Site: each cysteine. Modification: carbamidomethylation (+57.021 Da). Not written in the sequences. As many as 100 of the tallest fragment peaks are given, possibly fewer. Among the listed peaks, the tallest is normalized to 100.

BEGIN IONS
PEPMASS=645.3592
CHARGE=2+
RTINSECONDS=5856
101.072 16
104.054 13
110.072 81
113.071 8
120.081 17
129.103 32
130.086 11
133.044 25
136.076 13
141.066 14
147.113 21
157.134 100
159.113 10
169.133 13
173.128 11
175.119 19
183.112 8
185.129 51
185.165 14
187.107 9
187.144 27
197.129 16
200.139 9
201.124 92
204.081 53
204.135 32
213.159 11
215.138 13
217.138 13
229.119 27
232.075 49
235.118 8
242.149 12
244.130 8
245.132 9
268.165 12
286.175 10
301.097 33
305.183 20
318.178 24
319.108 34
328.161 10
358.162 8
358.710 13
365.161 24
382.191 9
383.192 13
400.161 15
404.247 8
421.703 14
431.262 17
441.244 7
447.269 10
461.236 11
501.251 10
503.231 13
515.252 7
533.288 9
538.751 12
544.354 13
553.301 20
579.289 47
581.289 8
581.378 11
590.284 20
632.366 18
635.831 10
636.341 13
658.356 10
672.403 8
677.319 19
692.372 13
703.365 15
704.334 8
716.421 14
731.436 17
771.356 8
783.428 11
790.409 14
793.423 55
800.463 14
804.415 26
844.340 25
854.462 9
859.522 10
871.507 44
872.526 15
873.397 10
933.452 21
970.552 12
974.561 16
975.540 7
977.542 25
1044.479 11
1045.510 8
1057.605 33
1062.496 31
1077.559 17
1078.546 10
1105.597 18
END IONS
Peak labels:
imm(M)	104.054
y1-H2O	129.103
y1-NH3	130.086
y1	147.113
a2	157.134
b2	185.129
y2-NH3	187.107
y2	204.135
y3	305.183
y4	404.247
y5	533.288
y10^2	553.301
y6	632.366
b6	658.356
y7	731.436
y8	859.522
y9	974.561
y10	1105.597
ID: ALMDKVVEVTGK (high, 99%)
Mods: none | Error: -1.7 ppm | Bond coverage: 10 of 11 | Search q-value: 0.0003
Likely also present: CASVAQQLLNGK, charge 2, m/z 644.84; its peaks: b2 232.075, y3 318.178, b3 319.108, y4 431.262, y6 672.403, y7 800.463, y8 871.507, y10 1057.605

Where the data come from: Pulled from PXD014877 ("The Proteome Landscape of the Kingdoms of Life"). A survey of the proteomes of about 100 taxonomically diverse organisms from all kingdoms of life (bacteria, archaea, protists, fungi, plants, animals), measured with one standardized workflow using a microstructured chromatography column. Eukaryotic digests were split into 8 high-pH reversed-phase fractions, while prokaryotes were measured as single runs. The data are used to compare proteome composition across species and to train peptide property prediction. Experimental condition: organism: Gallus gallus; fraction: high-pH fraction 7. Digestion: trypsin. Peptides were fragmented with HCD and the spectra were recorded on Q Exactive.